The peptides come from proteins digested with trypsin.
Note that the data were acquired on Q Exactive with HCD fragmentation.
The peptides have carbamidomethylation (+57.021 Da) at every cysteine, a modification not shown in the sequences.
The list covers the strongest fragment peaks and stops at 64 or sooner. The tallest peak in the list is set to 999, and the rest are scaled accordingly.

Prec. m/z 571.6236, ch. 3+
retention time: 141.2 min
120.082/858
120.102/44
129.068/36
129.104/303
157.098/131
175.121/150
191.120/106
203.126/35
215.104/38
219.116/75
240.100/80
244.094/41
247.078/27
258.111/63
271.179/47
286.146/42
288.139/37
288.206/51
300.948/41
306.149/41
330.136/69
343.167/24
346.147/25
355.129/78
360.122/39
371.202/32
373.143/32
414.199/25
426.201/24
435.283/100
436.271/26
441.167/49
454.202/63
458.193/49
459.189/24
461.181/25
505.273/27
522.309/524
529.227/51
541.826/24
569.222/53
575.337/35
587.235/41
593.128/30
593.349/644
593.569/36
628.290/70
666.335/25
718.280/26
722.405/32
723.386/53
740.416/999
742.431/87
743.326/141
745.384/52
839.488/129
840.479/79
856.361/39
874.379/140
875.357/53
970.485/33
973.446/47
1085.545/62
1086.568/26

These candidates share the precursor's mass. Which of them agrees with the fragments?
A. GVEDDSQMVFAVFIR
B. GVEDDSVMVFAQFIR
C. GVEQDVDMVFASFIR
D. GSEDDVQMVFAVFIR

C

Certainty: almost certain
Fragment annotation:
mz,ion
740.416,y6
120.082,imm(F)
593.349,y5
522.309,y4
129.104,a2
175.121,y1
743.326,b7
874.379,b8
157.098,b2
839.488,y7
191.120,internal FA-28
435.283,y3
240.100,internal EQ-18
219.116,internal FA
628.290,b6
330.136,internal DVD
258.111,internal EQ
1085.545,y9
723.386,y6-17
529.227,b5
288.206,y2
458.193,internal QDVD
973.446,b9
271.179,y2-17
286.146,b3
306.149,internal FAS
244.094,internal QD
856.361,b8-18
215.104,internal DV
288.139,internal FAS-18
575.337,y5-18
722.405,y6-18
247.078,internal DM
505.273,y4-17
346.147,internal VDM
414.199,b4
343.167,internal QDV